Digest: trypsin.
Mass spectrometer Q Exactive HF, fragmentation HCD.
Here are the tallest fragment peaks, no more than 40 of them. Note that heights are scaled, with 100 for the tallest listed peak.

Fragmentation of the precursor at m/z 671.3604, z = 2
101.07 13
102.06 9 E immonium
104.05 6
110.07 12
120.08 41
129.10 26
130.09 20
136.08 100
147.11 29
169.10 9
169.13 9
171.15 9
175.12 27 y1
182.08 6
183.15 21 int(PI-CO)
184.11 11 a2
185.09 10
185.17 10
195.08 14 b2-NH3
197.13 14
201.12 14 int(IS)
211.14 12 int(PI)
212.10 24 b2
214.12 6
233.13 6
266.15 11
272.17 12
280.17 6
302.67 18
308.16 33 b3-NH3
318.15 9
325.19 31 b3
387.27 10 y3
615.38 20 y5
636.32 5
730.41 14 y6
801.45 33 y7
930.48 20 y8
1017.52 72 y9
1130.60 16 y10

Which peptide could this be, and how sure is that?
{"NPISEADVEIVR": "probable"}

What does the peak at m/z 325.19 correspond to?
The ion b3 accounts for m/z 325.19: the first 3 residues (NPI), charge 1+.

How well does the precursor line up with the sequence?
Since the calculated m/z is 671.3541, the error works out to +9.4 ppm.

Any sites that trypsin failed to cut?
Missed sites: 0.

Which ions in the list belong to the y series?
y1, y3, y5, y6, y7, y8, y9 and y10.